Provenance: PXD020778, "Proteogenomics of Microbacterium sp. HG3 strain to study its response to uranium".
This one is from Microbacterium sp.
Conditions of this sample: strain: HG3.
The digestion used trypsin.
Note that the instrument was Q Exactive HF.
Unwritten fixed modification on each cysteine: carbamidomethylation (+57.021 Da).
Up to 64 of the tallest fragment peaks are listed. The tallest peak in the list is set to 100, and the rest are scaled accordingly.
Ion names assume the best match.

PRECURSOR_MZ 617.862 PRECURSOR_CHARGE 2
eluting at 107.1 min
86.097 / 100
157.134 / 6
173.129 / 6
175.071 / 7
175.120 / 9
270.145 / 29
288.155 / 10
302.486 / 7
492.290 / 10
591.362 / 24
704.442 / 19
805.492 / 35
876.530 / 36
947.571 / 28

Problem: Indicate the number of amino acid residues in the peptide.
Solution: 12 residues.

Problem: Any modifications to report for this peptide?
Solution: None.

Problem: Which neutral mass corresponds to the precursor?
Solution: With 1.00728 as the proton mass, (m/z − 1.00728) × 2 = 1233.709 Da.

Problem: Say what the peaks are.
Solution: 86.10: immonium L/I, 876.53: y8, 805.49: y7, 270.15: b3-H2O, 947.57: y9, 591.36: y5, 704.44: y6, 492.29: y4, 288.16: b3, 175.12: y1, 175.07: b2

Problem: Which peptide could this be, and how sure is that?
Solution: SSLAATLVGFLR - confident

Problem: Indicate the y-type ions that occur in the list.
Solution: y1, y4, y5, y6, y7, y8 and y9.

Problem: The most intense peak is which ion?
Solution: m/z 86.097 is labelled immonium L/I, which refers to the immonium ion of leucine or isoleucine.

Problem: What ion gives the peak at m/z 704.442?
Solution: m/z 704.442 is assigned as y6, that is, the last 6 residues (LVGFLR), charge 1+.